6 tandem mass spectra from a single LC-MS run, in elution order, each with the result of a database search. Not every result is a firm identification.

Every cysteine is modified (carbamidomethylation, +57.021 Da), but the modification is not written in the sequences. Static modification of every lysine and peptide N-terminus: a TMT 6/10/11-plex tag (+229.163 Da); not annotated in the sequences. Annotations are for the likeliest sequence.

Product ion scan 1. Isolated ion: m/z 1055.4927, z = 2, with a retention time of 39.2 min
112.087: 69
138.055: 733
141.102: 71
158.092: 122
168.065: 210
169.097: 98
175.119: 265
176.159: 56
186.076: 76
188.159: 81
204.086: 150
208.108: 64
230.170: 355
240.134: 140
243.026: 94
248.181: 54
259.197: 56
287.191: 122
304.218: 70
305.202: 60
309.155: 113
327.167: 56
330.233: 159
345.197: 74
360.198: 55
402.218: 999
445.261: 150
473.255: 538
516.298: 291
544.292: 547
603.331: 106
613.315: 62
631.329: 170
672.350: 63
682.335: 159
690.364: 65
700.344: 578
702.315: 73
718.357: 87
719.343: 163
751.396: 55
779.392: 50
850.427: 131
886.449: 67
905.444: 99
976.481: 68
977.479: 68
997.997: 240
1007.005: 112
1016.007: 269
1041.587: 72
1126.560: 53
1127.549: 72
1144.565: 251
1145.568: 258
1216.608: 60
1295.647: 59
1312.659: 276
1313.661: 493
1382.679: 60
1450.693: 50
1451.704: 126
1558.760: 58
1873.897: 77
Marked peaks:
112.087  immonium R-17
141.102  internal PA-28
158.092  y1-17
169.097  internal PA
175.119  y1
230.170  tag ion
240.134  internal APA
259.197  a1
287.191  b1
327.167  internal PAAS
360.198  y4
402.218  b2
445.261  a3
473.255  b3
516.298  a4
544.292  b4
603.331  a5
613.315  b5-18
631.329  b5
700.344  b6-98
702.315  y8-17
719.343  y8
905.444  y10
976.481  y11
977.479  y11+i
1126.560  y13-18
1127.549  y13-17
1144.565  y13
1145.568  y13+i
1312.659  y15
Candidate: GDAASS(ph)PAPAASVGSSQGGAR
Probability correct: 99%
Could also be: n/a
Formula: C79[13C]4H138N26[15N]O35P
Intensity explained: 59%
Precursor neutral mass: 2108.971 Da

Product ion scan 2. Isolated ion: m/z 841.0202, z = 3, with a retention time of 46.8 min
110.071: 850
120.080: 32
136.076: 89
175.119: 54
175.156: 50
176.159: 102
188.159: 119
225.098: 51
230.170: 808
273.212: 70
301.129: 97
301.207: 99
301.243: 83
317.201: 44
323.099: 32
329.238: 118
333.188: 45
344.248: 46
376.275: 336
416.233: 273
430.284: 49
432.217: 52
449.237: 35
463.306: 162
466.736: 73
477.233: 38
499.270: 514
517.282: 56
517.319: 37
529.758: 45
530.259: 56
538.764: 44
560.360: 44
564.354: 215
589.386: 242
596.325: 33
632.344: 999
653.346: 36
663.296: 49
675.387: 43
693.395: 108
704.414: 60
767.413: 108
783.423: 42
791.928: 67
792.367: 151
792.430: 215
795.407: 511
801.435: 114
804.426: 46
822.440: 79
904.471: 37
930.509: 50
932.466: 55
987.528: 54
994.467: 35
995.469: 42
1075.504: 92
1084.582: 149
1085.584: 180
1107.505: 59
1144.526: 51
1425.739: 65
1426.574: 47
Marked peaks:
110.071  immonium H
136.076  immonium Y
230.170  tag ion
301.129  internal YH
301.243  a1
329.238  b1
376.275  y1
430.284  b2
463.306  y2
466.736  b6(2+)
517.319  b3
529.758  b8-98(2+)
530.259  b8-98(2+)+i
564.354  y3
632.344  b4
675.387  y4-18
693.395  y4
767.413  a5
795.407  b5
804.426  y5-18
822.440  y5
904.471  a6
932.466  b6
Candidate: VTSDYHS(ph)GSSSS(ph)DEETSK
Probability correct: 15%
Could also be: VTSDYHS(ph)GSSS(ph)SDEETSK 15%; VTSDYHS(ph)GSS(ph)SSDEETSK 15%; VTSDYHS(ph)GS(ph)SSSDEETSK 15%
Too few site-determining ions to place the modification firmly.
Precursor neutral mass: 2520.039 Da

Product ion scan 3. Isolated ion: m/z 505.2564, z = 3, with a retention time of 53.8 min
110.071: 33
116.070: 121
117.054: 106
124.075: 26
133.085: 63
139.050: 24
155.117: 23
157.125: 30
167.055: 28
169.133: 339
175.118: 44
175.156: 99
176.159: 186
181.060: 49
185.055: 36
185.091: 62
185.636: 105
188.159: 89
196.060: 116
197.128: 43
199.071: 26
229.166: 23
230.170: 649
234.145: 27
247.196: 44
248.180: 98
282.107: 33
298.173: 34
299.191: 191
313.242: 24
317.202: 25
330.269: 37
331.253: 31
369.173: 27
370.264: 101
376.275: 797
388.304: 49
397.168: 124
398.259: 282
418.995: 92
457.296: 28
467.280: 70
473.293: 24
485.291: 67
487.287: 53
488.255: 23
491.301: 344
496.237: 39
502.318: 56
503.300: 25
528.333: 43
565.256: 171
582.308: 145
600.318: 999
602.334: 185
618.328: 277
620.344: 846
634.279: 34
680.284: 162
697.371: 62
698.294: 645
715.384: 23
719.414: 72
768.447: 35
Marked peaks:
169.133  internal PV-28
197.128  internal PV
230.170  tag ion
369.173  a1
376.275  y1
397.168  b1
398.259  b2-98
473.293  y2-18
485.291  b3-98
491.301  y2
496.237  b2
565.256  b3-18
600.318  b4-98
602.334  y3-18
620.344  y3
680.284  b4-18
697.371  b5-98
698.294  b4
719.414  y4
Candidate: S(ph)VSDPVEDK
Probability correct: 99%
Could also be: n/a
Formula: C56[13C]8H107N12[15N]2O25P
Intensity explained: 67%
Precursor neutral mass: 1512.747 Da

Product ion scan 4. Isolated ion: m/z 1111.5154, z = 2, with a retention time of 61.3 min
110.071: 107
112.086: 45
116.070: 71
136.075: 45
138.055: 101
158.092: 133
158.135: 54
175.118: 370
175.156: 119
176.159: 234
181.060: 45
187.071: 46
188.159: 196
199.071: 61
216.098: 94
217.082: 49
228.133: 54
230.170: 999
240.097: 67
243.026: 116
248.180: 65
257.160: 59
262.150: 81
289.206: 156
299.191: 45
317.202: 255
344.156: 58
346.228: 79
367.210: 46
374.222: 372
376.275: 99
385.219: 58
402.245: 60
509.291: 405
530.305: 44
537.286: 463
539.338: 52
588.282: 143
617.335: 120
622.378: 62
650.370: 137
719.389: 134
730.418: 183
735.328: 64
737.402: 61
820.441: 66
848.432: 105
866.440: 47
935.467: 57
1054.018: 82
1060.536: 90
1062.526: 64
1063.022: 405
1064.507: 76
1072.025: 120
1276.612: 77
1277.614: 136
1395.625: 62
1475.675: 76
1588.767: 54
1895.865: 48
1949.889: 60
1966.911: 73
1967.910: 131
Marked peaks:
112.086  immonium R-17
136.075  immonium Y
158.092  y1-17
175.118  y1
199.071  internal SE-18
216.098  internal SQ
217.082  internal SE
228.133  internal QV
230.170  tag ion
257.160  y2-17
289.206  a1
317.202  b1
344.156  internal SQQ
346.228  a2
374.222  b2
385.219  y3-17
402.245  y3
509.291  a3
530.305  y4
537.286  b3
617.335  y5
622.378  a4
650.370  b4
719.389  b5-18
730.418  y6
737.402  b5
848.432  b6-18
866.440  b6
935.467  b7-98
1060.536  y9
1062.526  parent-98(2+)
1064.507  b8-98
Candidate: SGYISES(ph)ENSEISQQVR
Probability correct: 90%
Could also be: SGYIS(ph)ESENSEISQQVR 5%
Too few site-determining ions to place the modification firmly.
Formula: C86[13C]4H146N24[15N]O38P
Intensity explained: 61%
Precursor neutral mass: 2221.016 Da

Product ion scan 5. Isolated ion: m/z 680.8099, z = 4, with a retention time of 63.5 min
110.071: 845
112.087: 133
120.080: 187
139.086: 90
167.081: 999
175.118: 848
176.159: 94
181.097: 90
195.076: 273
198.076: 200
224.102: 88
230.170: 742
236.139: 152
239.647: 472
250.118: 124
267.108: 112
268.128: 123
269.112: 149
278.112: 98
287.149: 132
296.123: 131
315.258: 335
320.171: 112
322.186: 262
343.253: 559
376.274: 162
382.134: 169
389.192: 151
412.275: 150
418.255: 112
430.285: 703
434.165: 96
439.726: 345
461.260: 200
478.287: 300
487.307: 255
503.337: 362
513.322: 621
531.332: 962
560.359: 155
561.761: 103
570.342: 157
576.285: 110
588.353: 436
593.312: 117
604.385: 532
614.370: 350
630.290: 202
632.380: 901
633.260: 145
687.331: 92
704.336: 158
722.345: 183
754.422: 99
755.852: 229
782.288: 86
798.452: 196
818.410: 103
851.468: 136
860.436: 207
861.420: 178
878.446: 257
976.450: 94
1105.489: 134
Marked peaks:
110.071  immonium H
112.087  immonium R-17
120.080  immonium F
175.118  y1
230.170  tag ion
239.647  y3(2+)
267.108  internal HE
315.258  a1
343.253  b1
382.134  internal HED
412.275  b2-18
430.285  b2
439.726  y7(2+)
461.260  y3-17
478.287  y3
503.337  a3
513.322  b3-18
531.332  b3
561.761  y9(2+)
576.285  y4-17
593.312  y4
604.385  a4
614.370  b4-18
630.290  y10(2+)
632.380  b4
798.452  b6-98
860.436  y7-18
861.420  y7-17
878.446  y7
976.450  y8-17
1105.489  y9-17
Candidate: LSTTPS(ph)PTS(ph)SLHEDGVEDFRR
Probability correct: 35%
Could also be: LSTTPS(ph)PTSS(ph)LHEDGVEDFRR 30%; LSTTPS(ph)PT(ph)SSLHEDGVEDFRR 25%
Too few site-determining ions to place the modification firmly.
Precursor neutral mass: 2719.210 Da

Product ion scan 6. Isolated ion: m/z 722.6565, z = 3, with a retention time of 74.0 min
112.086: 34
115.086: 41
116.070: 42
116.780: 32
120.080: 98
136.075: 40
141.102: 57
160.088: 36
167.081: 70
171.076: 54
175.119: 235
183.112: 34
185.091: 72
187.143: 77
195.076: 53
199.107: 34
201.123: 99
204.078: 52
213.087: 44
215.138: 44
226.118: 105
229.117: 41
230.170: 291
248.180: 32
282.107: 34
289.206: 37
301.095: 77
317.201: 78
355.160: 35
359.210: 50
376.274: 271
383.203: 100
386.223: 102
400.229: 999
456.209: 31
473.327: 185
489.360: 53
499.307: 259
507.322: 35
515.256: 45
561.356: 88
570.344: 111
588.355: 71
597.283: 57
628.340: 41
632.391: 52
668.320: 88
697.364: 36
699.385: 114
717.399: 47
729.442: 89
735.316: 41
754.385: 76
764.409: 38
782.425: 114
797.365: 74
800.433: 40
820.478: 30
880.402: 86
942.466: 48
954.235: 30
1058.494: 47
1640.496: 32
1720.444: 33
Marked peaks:
112.086  immonium R-17
175.119  y1
185.091  internal DP-28
187.143  internal TL-28
201.123  internal LD-28
213.087  internal DP
215.138  internal TL
226.118  internal PQ
229.117  internal LD
230.170  tag ion
289.206  a1
317.201  b1
383.203  y3-17
386.223  b2-98
400.229  y3
456.209  a2
499.307  b3-98
515.256  y4
570.344  b4-98
597.283  b3
628.340  y5
668.320  b4
697.364  y6-98
699.385  b5-98
754.385  y7-98
797.365  b5
800.433  b6-98
880.402  b6-18
942.466  y9-98
Candidate: SS(ph)LAETLDSTGS(ph)LDPQR
Probability correct: 85%
Could also be: SS(ph)LAETLDS(ph)TGSLDPQR 5%
Too few site-determining ions to place the modification firmly.
Formula: C80[13C]4H143N22[15N]O39P2
Intensity explained: 62%
Precursor neutral mass: 2164.948 Da

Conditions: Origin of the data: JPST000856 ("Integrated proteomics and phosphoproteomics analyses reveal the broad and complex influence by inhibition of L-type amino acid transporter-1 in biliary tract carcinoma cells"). The sample was prepared from Homo sapiens. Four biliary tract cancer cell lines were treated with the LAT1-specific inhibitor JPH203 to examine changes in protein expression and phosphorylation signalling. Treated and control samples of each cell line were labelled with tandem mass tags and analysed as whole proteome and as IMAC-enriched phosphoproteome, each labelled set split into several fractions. Sample details: strain: KKU-100; material: biliary tract cancer cells; extract: IMAC phosphopeptide enrichment. Protein digestion was performed with trypsin. Acquired on Q Exactive.